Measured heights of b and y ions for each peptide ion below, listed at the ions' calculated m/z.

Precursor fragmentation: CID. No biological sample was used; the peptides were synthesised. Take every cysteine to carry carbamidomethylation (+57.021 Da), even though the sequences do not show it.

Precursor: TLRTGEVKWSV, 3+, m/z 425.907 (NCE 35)
186.124,2 [b3²⁺]
205.118,3 [y2]
215.139,25 [b2]
260.150,1 [y4²⁺]
265.158,4 [b5²⁺]
309.684,17 [y5²⁺]
329.680,33 [b6²⁺]
371.240,8 [b3]
374.205,2 [y6²⁺]
379.214,15 [b7²⁺]
391.198,8 [y3]
443.261,4 [b8²⁺]
453.240,3 [y8²⁺]
472.288,2 [b4]
519.293,33 [y4]
529.309,5 [b5]
531.291,100 [y9²⁺]
536.301,9 [b9²⁺]
579.817,76 [b10²⁺]
587.833,35 [y10²⁺]
618.361,26 [y5]
658.352,14 [b6]
747.404,2 [y6]
757.420,8 [b7]
804.425,1 [y7]
885.515,1 [b8]
905.473,1 [y8]

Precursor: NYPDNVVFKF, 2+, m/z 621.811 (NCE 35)
278.114,20 [b2]
294.181,5 [y2]
320.197,1 [y5²⁺]
375.166,3 [b3]
434.732,1 [y7²⁺]
441.250,5 [y3]
483.258,20 [y8²⁺]
490.193,1 [b4]
539.272,6 [b9²⁺]
540.318,3 [y4]
564.790,7 [y9²⁺]
604.236,4 [b5]
639.386,1 [y5]
703.305,4 [b6]
753.429,3 [y6]
802.373,4 [b7]
868.456,1 [y7]
949.441,7 [b8]
965.509,100 [y8]
1077.536,2 [b9]
1128.572,1 [y9]

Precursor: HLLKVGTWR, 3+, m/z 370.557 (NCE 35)
126.079,1 [b2²⁺]
175.119,14 [y1]
181.103,1 [y2²⁺]
231.627,2 [y3²⁺]
246.668,4 [b4²⁺]
251.150,56 [b2]
260.137,2 [y4²⁺]
296.202,58 [b5²⁺]
309.672,16 [y5²⁺]
324.713,8 [b6²⁺]
361.198,40 [y2]
364.234,25 [b3]
373.719,5 [y6²⁺]
375.237,1 [b7²⁺]
430.261,45 [y7²⁺]
462.246,19 [y3]
468.277,17 [b8²⁺]
486.803,55 [y8²⁺]
492.329,30 [b4]
519.267,100 [y4]
591.398,2 [b5]
618.336,30 [y5]
648.419,1 [b6]
746.431,3 [y6]

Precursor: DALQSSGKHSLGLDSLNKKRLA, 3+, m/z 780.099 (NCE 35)
244.171,1 [y4²⁺]
300.155,5 [b3]
308.219,1 [y5²⁺]
359.240,7 [y3]
365.240,1 [y6²⁺]
394.201,1 [b8²⁺]
421.782,1 [y7²⁺]
428.214,3 [b4]
462.730,1 [b9²⁺]
465.298,21 [y8²⁺]
487.335,12 [y4]
506.246,3 [b10²⁺]
515.246,3 [b5]
522.812,3 [y9²⁺]
562.788,3 [b11²⁺]
579.354,2 [y10²⁺]
591.299,1 [b12²⁺]
602.278,1 [b6]
607.864,5 [y11²⁺]
615.430,6 [y5]
647.841,4 [b13²⁺]
659.299,2 [b7]
664.406,5 [y12²⁺]
705.355,13 [b14²⁺]
707.922,14 [y13²⁺]
729.473,14 [y6]
776.452,1 [y14²⁺]
787.394,1 [b8]
805.413,2 [b16²⁺]
840.499,6 [y15²⁺]
842.557,6 [y7]
862.434,4 [b17²⁺]
869.010,28 [y16²⁺]
912.526,36 [y17²⁺]
924.453,1 [b9]
926.482,11 [b18²⁺]
929.589,28 [y8]
956.042,100 [y18²⁺]
990.529,10 [b19²⁺]
1011.485,31 [b10]
1020.071,30 [y19²⁺]
1044.616,10 [y9]
1068.580,1 [b20²⁺]
1076.614,9 [y20²⁺]
1124.569,2 [b11]
1157.700,2 [y10]
1181.591,1 [b12]
1214.722,7 [y11]
1294.675,1 [b13]
1327.806,2 [y12]
1409.702,8 [b14]
1414.838,2 [y13]
1496.734,1 [b15]
1551.897,1 [y14]
1609.818,1 [b16]
1723.861,1 [b17]

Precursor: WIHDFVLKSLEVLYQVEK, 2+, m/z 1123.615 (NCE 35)
375.224,7 [y3]
437.230,9 [b3]
503.282,11 [y4]
552.257,12 [b4]
604.332,2 [y10²⁺]
620.348,2 [b10²⁺]
666.346,24 [y5]
668.380,3 [y11²⁺]
684.869,5 [b11²⁺]
699.325,16 [b5]
734.403,7 [b12²⁺]
774.456,4 [y13²⁺]
779.430,35 [y6]
798.393,54 [b6]
847.990,10 [y14²⁺]
872.477,15 [b14²⁺]
878.498,29 [y7]
905.503,8 [y15²⁺]
911.477,67 [b7]
936.506,23 [b15²⁺]
974.033,87 [y16²⁺]
986.041,26 [b16²⁺]
1007.541,25 [y8]
1030.575,12 [y17²⁺]
1039.572,29 [b8]
1050.562,31 [b17²⁺]
1126.604,1 [b9]
1207.657,100 [y10]
1239.688,10 [b10]
1335.752,55 [y11]
1368.731,29 [b11]
1448.836,54 [y12]
1467.799,38 [b12]
1547.904,26 [y13]
1580.884,37 [b13]
1694.973,28 [y14]
1743.947,25 [b14]
1810.000,16 [y15]
1872.005,15 [b15]
1947.059,6 [y16]
1971.074,8 [b16]

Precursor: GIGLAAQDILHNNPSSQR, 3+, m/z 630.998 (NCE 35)
228.134,10 [b3]
239.124,2 [y4²⁺]
287.651,7 [y5²⁺]
303.178,1 [y2]
341.218,9 [b4]
390.210,3 [y3]
412.255,10 [b5]
470.223,9 [y8²⁺]
477.242,3 [y4]
483.293,6 [b6]
526.765,4 [y9²⁺]
545.306,3 [b11²⁺]
574.294,41 [y5]
583.307,4 [y10²⁺]
602.328,7 [b12²⁺]
611.351,8 [b7]
640.821,9 [y11²⁺]
659.349,23 [b13²⁺]
688.337,3 [y6]
704.850,18 [y12²⁺]
707.875,1 [b14²⁺]
726.378,4 [b8]
740.369,56 [y13²⁺]
751.392,3 [b15²⁺]
775.887,100 [y14²⁺]
794.908,2 [b16²⁺]
802.380,4 [y7]
832.429,14 [y15²⁺]
839.462,2 [b9]
860.940,51 [y16²⁺]
939.439,1 [y8]
952.546,3 [b10]
1052.523,1 [y9]
1089.605,1 [b11]
1203.648,1 [b12]
1317.691,2 [b13]

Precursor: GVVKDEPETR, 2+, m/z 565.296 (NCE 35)
175.119,2 [y1]
256.166,4 [b3]
276.167,47 [y2]
316.156,1 [y5²⁺]
384.261,3 [b4]
405.209,1 [y3]
427.716,1 [b8²⁺]
437.717,41 [y7²⁺]
478.240,2 [b9²⁺]
487.251,56 [y8²⁺]
499.287,19 [b5]
502.262,45 [y4]
536.785,3 [y9²⁺]
628.330,21 [b6]
631.305,39 [y5]
725.383,1 [b7]
746.332,100 [y6]
854.425,38 [b8]
874.427,29 [y7]
955.473,2 [b9]
973.495,7 [y8]

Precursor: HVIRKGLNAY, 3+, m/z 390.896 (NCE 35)
119.071,2 [b2²⁺]
182.081,32 [y1]
237.135,10 [b2]
253.118,7 [y2]
317.711,1 [b5²⁺]
333.184,1 [y6²⁺]
346.222,1 [b6²⁺]
350.219,1 [b3]
367.161,1 [y3]
402.764,3 [b7²⁺]
411.235,2 [y7²⁺]
459.785,19 [b8²⁺]
467.777,5 [y8²⁺]
480.245,1 [y4]
495.304,100 [b9²⁺]
506.320,1 [b4]
517.311,5 [y9²⁺]
634.415,1 [b5]
665.362,1 [y6]
691.436,1 [b6]
804.520,1 [b7]
821.463,1 [y7]
918.563,1 [b8]

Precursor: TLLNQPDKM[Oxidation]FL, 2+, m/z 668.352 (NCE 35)
215.139,7 [b2]
279.170,21 [y2]
328.223,7 [b3]
426.206,10 [y3]
442.266,9 [b4]
447.723,1 [y7²⁺]
504.745,2 [y8²⁺]
529.271,34 [b9²⁺]
554.301,12 [y4]
561.287,28 [y9²⁺]
570.325,42 [b5]
602.805,100 [b10²⁺]
617.829,4 [y10²⁺]
766.380,67 [y6]
782.404,6 [b7]
894.439,6 [y7]
910.499,16 [b8]
1008.482,20 [y8]
1057.535,40 [b9]
1121.566,11 [y9]
1204.603,4 [b10]

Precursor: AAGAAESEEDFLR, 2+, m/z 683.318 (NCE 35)
200.103,3 [b3]
271.140,18 [b4]
288.203,9 [y2]
342.177,20 [b5]
435.271,26 [y3]
448.211,1 [y7²⁺]
471.220,23 [b6]
512.733,1 [y8²⁺]
548.251,3 [y9²⁺]
550.298,22 [y4]
558.252,9 [b7]
583.770,4 [y10²⁺]
612.281,20 [y11²⁺]
647.799,7 [y12²⁺]
679.341,2 [y5]
687.294,1 [b8]
808.384,35 [y6]
816.337,10 [b9]
895.416,100 [y7]
931.364,11 [b10]
1024.458,66 [y8]
1078.432,8 [b11]
1095.495,61 [y9]
1166.532,4 [y10]
1191.516,13 [b12]
1223.554,6 [y11]
1294.591,1 [y12]

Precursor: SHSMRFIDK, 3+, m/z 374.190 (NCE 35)
113.053,1 [b2²⁺]
131.574,1 [y2²⁺]
147.113,16 [y1]
156.569,1 [b3²⁺]
188.116,1 [y3²⁺]
225.098,52 [b2]
261.650,2 [y4²⁺]
262.140,4 [y2]
300.140,4 [b5²⁺]
312.130,3 [b3]
339.700,17 [y5²⁺]
373.674,1 [b6²⁺]
375.224,1 [y3]
405.221,15 [y6²⁺]
430.216,15 [b7²⁺]
443.171,1 [b4]
448.737,100 [y7²⁺]
487.729,54 [b8²⁺]
517.266,9 [y8²⁺]
522.292,3 [y4]
599.272,1 [b5]
678.393,1 [y5]
746.340,1 [b6]
809.434,1 [y6]
859.424,1 [b7]
896.466,1 [y7]

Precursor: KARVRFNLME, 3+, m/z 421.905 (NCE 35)
148.060,16 [y1]
200.139,1 [b2]
228.158,1 [b4²⁺]
279.101,4 [y2]
306.209,1 [b5²⁺]
356.240,1 [b3]
379.743,1 [b6²⁺]
392.185,1 [y3]
405.202,3 [y6²⁺]
436.764,2 [b7²⁺]
454.737,1 [y7²⁺]
493.306,29 [b8²⁺]
506.228,1 [y4]
532.787,1 [y8²⁺]
558.827,100 [b9²⁺]
568.306,4 [y9²⁺]
611.410,1 [b5]
653.296,1 [y5]
758.478,1 [b6]
872.521,1 [b7]
985.605,1 [b8]